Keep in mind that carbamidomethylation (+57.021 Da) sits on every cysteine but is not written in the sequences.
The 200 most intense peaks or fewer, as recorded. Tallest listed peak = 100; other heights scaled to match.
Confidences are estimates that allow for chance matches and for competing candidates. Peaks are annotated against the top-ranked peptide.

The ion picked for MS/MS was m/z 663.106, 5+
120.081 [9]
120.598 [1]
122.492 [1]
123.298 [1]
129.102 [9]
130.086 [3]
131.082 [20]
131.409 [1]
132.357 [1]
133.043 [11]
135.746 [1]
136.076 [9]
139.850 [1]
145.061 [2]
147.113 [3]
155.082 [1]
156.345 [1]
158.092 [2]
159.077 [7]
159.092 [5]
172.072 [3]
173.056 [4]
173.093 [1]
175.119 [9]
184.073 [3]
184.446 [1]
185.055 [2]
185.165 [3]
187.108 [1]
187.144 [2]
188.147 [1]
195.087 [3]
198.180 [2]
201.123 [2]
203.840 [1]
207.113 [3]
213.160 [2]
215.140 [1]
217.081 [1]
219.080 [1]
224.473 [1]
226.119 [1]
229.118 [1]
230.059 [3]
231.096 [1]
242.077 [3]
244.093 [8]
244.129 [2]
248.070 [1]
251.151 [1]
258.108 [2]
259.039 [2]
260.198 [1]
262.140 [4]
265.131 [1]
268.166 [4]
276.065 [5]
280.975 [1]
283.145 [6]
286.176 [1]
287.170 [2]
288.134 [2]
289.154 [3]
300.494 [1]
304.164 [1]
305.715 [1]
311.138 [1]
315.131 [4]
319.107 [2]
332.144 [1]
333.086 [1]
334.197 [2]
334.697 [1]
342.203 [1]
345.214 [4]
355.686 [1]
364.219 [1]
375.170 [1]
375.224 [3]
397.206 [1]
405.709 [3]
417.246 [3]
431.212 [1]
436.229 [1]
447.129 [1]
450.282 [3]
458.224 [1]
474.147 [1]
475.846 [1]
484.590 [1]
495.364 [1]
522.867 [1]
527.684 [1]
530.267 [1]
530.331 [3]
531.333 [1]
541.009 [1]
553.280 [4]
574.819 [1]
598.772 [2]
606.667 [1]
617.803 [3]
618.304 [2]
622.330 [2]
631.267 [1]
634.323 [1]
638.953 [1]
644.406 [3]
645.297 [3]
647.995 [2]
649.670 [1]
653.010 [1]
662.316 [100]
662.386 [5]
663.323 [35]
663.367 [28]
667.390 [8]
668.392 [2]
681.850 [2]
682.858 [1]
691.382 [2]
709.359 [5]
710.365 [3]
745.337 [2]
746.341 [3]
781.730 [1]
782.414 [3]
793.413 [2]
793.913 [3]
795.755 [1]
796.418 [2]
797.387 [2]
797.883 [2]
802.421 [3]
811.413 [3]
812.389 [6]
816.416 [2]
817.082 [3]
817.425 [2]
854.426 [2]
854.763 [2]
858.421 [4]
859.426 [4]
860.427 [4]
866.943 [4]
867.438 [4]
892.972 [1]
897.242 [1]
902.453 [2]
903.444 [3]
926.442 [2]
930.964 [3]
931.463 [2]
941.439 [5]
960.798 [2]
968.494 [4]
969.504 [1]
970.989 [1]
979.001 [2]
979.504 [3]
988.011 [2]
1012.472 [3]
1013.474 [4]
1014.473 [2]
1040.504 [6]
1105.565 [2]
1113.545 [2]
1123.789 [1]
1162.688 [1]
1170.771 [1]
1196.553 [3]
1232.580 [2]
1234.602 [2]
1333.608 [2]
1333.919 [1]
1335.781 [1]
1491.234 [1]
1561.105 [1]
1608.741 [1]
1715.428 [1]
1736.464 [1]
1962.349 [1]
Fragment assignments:
175.119 → y1
304.164 → y2
417.246 → y3
530.331 → y4
667.390 → y5
334.197 → y5++
782.414 → y6
968.494 → y7
1105.565 → y8
553.280 → y8++
1234.602 → y9
617.803 → y9++
681.850 → y10++
802.421 → y12++
866.943 → y13++
817.082 → y19+++
159.077 → b2
319.107 → b3
158.092 → y1-NH3
793.913 → y12-NH3++
979.001 → y15-NH3++
131.082 → a2
333.086 → int(CDG)
447.129 → int(CDGN)
133.043 → imm. C(cam)
159.092 → imm. W
334.697 → y5++ isotope
531.333 → y4 isotope
618.304 → y9++ isotope
668.392 → y5 isotope
867.438 → y13++ isotope
969.504 → y7 isotope
979.504 → y15-NH3++ isotope
Sequences that fit:
1. SACDGNEEAM(+15.99)KEQLEQLKEHWDHLLER (confidence 99%)
Mods: oxidation on M10
Elemental formula: C138H215N41O50S2
Calculated monoisotopic mass: 3310.4983 Da
Matched intensity: 20%
Bond coverage: 15 of 26
From protein: Spectrin alpha chain, erythrocytic 1 (SPTA1, P02549)
Neutral mass: 3310.494 Da
Stretches of unproven order: S1-A2, D4-E8, A9-L14, Q16-L17

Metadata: The sample material stems from Homo sapiens. Conditions of this sample: clinical group: histologically normal; time: fetal; material: liver; extract: basic reversed-phase peptide fractionation; method: basic reversed-phase fractionation, LTQ Orbitrap Elite; fraction: 23. Tandem mass spectra were obtained by HCD.